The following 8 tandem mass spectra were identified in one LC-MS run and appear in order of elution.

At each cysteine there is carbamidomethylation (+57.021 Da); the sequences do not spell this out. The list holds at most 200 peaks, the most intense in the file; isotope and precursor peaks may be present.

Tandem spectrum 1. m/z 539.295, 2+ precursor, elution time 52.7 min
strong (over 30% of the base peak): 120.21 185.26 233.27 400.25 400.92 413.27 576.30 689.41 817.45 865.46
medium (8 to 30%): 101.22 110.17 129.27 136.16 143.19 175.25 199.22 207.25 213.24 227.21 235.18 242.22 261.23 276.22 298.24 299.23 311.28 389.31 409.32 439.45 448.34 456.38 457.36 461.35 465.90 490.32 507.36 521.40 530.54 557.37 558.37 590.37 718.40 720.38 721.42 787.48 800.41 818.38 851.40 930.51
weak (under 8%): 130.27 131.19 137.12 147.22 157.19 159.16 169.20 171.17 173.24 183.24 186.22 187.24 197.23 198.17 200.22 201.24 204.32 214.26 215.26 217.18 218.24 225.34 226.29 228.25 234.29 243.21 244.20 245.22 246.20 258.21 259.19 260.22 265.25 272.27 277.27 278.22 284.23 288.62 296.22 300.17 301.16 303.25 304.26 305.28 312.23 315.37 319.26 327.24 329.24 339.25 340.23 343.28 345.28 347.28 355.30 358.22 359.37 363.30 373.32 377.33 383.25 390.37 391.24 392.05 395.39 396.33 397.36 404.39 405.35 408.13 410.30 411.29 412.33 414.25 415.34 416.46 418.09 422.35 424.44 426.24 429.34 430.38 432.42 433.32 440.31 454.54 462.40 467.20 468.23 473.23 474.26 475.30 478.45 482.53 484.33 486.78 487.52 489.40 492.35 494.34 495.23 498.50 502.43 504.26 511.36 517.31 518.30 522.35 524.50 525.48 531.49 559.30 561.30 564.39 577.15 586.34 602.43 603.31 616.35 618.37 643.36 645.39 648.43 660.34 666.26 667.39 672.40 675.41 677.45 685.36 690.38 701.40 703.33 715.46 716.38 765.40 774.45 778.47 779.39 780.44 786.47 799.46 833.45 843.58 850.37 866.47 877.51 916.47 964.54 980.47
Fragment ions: 175.25 y1, 276.22 y2, 413.27 y3, 576.30 y4, 689.41 y5, 817.45 y6, 409.32 y6++, 930.51 y7, 465.90 y7++, 261.23 b2, 389.31 b3, 502.43 b4, 800.41 y6-NH3, 484.33 b4-H2O, 648.43 b5-NH3, 233.27 a2, 530.54 precursor-H2O++, 110.17 immonium H, 136.16 immonium Y, 390.37 b3 isotope, 414.25 y3 isotope, 577.15 y4 isotope, 690.38 y5 isotope, 818.38 y6 isotope
Matches:
  FLQLYHTR | near certain
PTMs: none
Molecular formula: C51H76N14O12
Backbone bonds with an ion: 7 of 7

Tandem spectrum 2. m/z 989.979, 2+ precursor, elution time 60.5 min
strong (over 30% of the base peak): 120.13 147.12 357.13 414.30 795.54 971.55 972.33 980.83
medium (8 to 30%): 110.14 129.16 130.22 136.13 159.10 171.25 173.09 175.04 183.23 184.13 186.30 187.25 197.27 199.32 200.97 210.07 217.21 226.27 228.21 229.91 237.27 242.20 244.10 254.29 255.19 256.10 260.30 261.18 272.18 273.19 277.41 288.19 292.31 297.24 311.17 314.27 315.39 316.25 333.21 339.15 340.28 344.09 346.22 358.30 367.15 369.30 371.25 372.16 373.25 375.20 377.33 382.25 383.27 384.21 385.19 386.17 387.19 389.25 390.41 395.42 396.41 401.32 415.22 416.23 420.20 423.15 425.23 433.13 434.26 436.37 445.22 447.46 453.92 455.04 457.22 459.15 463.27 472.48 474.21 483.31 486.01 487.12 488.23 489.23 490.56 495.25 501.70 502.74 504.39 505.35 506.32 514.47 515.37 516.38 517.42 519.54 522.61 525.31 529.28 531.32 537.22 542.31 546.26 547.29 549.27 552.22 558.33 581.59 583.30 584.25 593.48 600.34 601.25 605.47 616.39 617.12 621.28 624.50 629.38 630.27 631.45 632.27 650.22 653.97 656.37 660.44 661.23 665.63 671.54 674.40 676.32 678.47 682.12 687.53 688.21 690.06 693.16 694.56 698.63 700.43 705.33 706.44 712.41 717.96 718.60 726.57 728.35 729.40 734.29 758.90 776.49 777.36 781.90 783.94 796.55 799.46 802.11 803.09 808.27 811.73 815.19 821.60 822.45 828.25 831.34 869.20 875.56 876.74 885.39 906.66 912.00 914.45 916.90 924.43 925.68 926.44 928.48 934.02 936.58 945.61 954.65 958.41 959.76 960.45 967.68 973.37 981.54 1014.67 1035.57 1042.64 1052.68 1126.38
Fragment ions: 147.12 y1, 260.30 y2, 357.13 y3, 414.30 y4, 542.31 y5, 795.54 y8, 924.43 y9, 1052.68 y10, 217.21 b2, 346.22 b3-H2O, 980.83 precursor-H2O++, 120.13 immonium F, 136.13 immonium Y, 358.30 y3 isotope, 415.22 y4 isotope, 796.55 y8 isotope
Matches:
  DTFSANYQQEPGVQGPLK | very likely
PTMs: none
Molecular formula: C87H131N23O30
Backbone bonds with an ion: 9 of 17

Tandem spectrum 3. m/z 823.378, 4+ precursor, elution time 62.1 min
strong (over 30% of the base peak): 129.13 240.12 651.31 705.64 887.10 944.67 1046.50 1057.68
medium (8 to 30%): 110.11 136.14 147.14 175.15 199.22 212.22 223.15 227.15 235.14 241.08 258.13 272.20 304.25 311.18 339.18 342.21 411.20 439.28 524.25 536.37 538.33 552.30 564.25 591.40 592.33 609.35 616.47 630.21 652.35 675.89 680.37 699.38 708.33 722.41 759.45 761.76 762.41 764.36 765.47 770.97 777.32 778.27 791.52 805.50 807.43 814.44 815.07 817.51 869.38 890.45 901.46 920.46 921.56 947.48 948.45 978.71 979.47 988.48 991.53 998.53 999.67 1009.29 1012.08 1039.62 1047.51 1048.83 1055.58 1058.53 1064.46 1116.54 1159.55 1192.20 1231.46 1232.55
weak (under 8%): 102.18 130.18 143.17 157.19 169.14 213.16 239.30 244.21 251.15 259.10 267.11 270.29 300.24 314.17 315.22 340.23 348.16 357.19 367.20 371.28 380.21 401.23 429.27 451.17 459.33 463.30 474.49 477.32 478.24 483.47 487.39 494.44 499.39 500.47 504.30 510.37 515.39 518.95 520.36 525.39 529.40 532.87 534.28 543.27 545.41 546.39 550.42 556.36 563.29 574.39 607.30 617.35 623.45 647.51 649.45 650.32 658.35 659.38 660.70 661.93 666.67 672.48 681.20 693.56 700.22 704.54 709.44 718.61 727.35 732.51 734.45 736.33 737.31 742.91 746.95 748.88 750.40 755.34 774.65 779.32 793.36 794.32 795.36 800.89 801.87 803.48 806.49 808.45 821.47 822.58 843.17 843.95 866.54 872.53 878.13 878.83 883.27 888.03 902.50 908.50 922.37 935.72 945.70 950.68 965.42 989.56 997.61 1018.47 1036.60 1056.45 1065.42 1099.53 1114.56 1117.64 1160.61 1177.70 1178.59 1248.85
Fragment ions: 175.15 y1, 304.25 y2, 564.25 y4, 651.31 y5, 764.36 y6, 901.46 y7, 988.48 y8, 1116.54 y9, 1231.46 y10, 616.47 y10++, 680.37 y11++, 887.10 y14++, 944.67 y15++, 1009.29 y16++, 1057.68 y17++, 705.64 y17+++, 1192.20 y20++, 258.13 b2, 357.19 b3, 658.35 b6, 795.36 b7, 908.50 b8, 965.42 b9, 1064.46 b10, 1177.70 b11, 240.12 b2-H2O, 339.18 b3-H2O, 777.32 b7-H2O, 890.45 b8-H2O, 947.48 b9-H2O, 1046.50 b10-H2O, 1159.55 b11-H2O, 110.11 immonium H, 136.14 immonium Y, 652.35 y5 isotope, 765.47 y6 isotope, 778.27 b7-H2O isotope, 902.50 y7 isotope, 989.56 y8 isotope, 1065.42 b10 isotope, 1117.64 y9 isotope, 1178.59 b11 isotope, 1232.55 y10 isotope
Matches:
  EQVGDEHIGVIPEDSYYKDQSHLSMEER | near certain
PTMs: none
Molecular formula: C140H212N38O52S
Backbone bonds with an ion: 21 of 27

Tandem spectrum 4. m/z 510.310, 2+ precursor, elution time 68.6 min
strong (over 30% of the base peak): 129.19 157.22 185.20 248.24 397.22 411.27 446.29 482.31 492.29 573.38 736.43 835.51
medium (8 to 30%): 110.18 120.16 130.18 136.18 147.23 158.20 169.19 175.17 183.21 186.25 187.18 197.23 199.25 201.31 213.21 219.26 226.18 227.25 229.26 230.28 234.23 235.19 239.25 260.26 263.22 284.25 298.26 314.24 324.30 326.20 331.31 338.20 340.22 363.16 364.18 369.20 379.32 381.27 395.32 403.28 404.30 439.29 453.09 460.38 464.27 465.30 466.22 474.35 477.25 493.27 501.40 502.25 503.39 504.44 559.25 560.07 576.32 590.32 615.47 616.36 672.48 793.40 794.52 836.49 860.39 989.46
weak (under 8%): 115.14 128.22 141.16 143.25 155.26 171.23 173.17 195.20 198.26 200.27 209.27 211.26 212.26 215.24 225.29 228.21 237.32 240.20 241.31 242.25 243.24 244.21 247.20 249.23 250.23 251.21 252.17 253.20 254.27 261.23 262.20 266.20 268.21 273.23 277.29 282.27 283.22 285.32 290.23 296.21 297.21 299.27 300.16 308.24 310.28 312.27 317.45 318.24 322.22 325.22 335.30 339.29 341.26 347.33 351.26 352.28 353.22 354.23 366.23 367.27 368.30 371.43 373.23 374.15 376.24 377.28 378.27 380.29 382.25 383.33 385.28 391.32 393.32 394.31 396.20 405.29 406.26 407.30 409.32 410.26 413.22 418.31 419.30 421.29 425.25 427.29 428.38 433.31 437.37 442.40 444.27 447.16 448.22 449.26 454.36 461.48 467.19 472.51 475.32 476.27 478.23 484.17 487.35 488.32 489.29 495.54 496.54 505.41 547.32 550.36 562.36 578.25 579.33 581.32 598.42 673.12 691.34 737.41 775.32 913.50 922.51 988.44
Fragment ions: 147.23 y1, 260.26 y2, 331.31 y3, 460.38 y4, 573.38 y5, 736.43 y6, 835.51 y7, 185.20 b2, 284.25 b3, 129.19 y1-H2O, 314.24 y3-NH3, 266.20 b3-H2O, 157.22 a2, 501.40 precursor-H2O++, 136.18 immonium Y, 461.48 y4 isotope, 737.41 y6 isotope, 836.49 y7 isotope
Matches:
  ALVYLEALK | near certain
PTMs: none
Molecular formula: C49H82N10O13
Backbone bonds with an ion: 7 of 8

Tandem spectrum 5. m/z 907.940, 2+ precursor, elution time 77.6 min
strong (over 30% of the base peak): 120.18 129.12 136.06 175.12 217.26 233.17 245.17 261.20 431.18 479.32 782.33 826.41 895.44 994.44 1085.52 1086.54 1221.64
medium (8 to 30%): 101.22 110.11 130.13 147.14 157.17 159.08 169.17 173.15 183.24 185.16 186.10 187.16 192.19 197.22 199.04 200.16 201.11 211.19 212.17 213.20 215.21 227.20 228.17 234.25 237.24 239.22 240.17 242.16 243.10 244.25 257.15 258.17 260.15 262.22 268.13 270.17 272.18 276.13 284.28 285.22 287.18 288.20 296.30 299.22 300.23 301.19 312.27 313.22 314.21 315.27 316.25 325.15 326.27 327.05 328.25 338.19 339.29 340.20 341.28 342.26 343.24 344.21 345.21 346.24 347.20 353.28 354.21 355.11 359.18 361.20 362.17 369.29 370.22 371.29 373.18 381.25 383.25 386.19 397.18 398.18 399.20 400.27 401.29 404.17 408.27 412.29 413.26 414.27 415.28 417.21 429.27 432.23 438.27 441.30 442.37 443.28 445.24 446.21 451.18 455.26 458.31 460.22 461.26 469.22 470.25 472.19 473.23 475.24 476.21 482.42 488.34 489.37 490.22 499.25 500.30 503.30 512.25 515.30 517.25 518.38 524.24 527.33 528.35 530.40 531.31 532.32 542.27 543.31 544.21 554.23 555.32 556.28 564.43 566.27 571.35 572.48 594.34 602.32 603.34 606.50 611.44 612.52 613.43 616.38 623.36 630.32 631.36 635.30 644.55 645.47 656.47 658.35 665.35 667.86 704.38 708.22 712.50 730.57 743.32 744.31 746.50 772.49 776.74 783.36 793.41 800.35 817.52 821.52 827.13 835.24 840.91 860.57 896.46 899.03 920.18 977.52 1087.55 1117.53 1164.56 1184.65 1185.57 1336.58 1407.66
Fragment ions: 175.12 y1, 338.19 y2, 475.24 y3, 635.30 y4, 782.33 y5, 895.44 y6, 994.44 y7, 1164.56 y9, 1221.64 y10, 1336.58 y11, 1407.66 y12, 826.41 y14++, 261.20 b2, 408.27 b3, 479.32 b4, 594.34 b5, 708.22 b7, 233.17 a2, 566.27 a5, 899.03 precursor-H2O++, 110.11 immonium H, 120.18 immonium F, 783.36 y5 isotope, 896.46 y6 isotope
Matches:
  YPFADGGIVLFCHYR | near certain
PTMs: only the fixed ones
Molecular formula: C86H119N21O21S
Backbone bonds with an ion: 14 of 14

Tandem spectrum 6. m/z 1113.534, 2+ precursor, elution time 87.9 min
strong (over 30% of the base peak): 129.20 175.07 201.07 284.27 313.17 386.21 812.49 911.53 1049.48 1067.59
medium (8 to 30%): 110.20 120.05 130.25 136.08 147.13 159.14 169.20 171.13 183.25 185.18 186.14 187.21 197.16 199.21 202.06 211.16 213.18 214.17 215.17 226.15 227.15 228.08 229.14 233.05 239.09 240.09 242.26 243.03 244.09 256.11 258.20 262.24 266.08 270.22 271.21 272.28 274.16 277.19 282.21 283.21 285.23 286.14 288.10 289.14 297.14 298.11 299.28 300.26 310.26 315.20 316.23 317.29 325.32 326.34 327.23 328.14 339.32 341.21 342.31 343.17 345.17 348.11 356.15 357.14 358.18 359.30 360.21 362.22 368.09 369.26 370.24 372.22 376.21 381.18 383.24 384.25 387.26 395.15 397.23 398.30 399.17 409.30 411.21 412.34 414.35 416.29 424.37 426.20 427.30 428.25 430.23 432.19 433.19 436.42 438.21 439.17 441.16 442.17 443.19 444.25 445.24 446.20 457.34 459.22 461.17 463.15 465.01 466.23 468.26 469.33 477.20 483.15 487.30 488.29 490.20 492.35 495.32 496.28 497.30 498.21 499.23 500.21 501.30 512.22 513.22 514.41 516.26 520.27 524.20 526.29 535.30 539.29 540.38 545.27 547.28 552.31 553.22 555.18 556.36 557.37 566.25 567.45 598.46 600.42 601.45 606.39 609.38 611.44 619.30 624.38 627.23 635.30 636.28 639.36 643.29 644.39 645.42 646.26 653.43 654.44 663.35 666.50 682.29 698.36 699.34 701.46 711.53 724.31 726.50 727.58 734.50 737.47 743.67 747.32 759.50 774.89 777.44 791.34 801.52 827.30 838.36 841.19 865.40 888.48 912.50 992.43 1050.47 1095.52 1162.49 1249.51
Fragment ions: 175.07 y1, 289.14 y3, 360.21 y4, 520.27 y5, 619.30 y6, 992.43 y10, 1049.48 y11, 1162.49 y12, 1249.51 y13, 201.07 b2, 348.11 b3, 477.20 b4, 663.35 b5, 459.22 b4-H2O, 635.30 a5, 120.05 immonium F, 159.14 immonium W, 1050.47 y11 isotope
Matches:
  TVFEWVTNSLGSQGTVCAGGR | near certain
PTMs: only the fixed ones
Molecular formula: C95H148N28O32S
Backbone bonds with an ion: 13 of 20

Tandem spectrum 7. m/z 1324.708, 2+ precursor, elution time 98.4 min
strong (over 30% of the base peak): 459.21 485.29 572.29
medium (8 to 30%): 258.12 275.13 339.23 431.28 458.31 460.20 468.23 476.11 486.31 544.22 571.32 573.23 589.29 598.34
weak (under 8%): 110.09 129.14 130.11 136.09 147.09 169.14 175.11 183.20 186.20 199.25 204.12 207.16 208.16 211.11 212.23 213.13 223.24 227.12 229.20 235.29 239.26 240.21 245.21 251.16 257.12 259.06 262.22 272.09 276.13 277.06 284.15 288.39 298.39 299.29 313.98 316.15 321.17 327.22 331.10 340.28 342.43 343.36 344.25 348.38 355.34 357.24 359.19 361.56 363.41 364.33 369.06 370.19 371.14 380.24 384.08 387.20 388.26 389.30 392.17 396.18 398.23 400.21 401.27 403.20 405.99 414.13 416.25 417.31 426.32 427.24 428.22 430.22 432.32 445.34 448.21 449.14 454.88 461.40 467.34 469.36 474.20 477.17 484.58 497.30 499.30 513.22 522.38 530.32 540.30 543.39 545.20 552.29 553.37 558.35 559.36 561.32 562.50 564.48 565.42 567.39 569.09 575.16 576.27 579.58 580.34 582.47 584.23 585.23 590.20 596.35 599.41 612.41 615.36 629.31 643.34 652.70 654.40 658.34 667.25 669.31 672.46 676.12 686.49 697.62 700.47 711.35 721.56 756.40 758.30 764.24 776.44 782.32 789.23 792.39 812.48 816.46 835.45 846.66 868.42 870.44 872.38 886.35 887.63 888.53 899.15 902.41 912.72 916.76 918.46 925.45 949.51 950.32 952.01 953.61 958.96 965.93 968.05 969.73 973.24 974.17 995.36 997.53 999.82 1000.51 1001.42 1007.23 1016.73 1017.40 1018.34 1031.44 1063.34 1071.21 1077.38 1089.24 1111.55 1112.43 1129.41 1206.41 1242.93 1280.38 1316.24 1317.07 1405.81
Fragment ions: 147.09 y1, 275.13 y2, 388.26 y3, 485.29 y4, 598.34 y5, 868.42 y8, 997.53 y9, 339.23 b3, 476.11 b4, 589.29 b5, 257.12 y2-H2O, 258.12 y2-NH3, 468.23 y4-NH3, 208.16 b2-H2O, 321.17 b3-H2O, 458.31 b4-H2O, 459.21 b4-NH3, 571.32 b5-H2O, 572.29 b5-NH3, 669.31 b6-NH3, 1000.51 b9-NH3, 448.21 a4, 561.32 a5, 110.09 immonium H, 136.09 immonium Y, 460.20 b4-NH3 isotope, 469.36 y4-NH3 isotope, 477.17 b4 isotope, 486.31 y4 isotope, 573.23 b5-NH3 isotope, 590.20 b5 isotope, 599.41 y5 isotope, 1001.42 b9-NH3 isotope
Matches:
  QPLHIPFAIELYDNEGNVIPLQK | near certain
PTMs: none
Molecular formula: C123H190N30O35
Backbone bonds with an ion: 10 of 22

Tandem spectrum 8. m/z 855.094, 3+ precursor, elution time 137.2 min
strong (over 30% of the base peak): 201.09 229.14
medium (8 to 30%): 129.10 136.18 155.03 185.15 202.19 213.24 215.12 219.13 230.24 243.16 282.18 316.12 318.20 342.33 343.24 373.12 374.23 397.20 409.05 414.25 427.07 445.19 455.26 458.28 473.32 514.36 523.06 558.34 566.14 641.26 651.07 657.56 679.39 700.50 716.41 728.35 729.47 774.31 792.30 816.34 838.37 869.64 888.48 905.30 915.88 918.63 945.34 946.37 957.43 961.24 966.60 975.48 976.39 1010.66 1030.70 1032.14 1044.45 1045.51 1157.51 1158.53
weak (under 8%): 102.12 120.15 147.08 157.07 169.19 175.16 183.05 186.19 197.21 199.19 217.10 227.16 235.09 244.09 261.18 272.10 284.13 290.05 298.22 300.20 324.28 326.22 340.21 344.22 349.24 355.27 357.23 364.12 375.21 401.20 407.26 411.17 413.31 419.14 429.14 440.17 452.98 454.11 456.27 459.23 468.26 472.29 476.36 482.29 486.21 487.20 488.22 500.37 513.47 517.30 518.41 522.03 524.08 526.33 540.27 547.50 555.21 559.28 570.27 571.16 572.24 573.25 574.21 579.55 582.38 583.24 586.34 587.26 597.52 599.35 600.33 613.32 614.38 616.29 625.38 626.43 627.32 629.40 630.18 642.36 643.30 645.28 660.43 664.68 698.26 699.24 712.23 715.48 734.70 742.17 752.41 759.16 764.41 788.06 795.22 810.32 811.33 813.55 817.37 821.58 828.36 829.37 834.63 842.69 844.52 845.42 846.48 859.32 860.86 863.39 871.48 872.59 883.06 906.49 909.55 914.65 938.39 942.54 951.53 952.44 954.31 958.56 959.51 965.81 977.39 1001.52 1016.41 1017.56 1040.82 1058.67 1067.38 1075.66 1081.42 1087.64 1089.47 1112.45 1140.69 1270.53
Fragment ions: 219.13 y2, 318.20 y3, 728.35 y7, 217.10 b2, 458.28 b4, 229.14 b4++, 573.25 b5, 816.34 b7, 945.34 b8, 473.32 b8++, 1044.45 b9, 1157.51 b10, 918.63 b16++, 201.09 y2-H2O, 700.50 b12-H2O++, 1045.51 b9 isotope, 1158.53 b10 isotope
Matches:
  SEKIDNEEVLIM[+15.9949]SESDILAIVEA | near certain
PTMs: oxidation on M12
Molecular formula: C109H183N25O43S
Backbone bonds with an ion: 10 of 22

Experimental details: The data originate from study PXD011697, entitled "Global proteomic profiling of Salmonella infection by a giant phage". Species of origin: Salmonella phage SPN3US. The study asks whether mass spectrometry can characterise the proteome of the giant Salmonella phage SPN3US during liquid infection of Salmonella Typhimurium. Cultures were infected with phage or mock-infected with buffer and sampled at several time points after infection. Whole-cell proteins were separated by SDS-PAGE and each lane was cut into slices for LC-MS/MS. Digestion enzyme: trypsin. MS/MS acquired on Orbitrap Fusion Lumos. Low-resolution MS/MS; allow 0.5 m/z on fragment masses.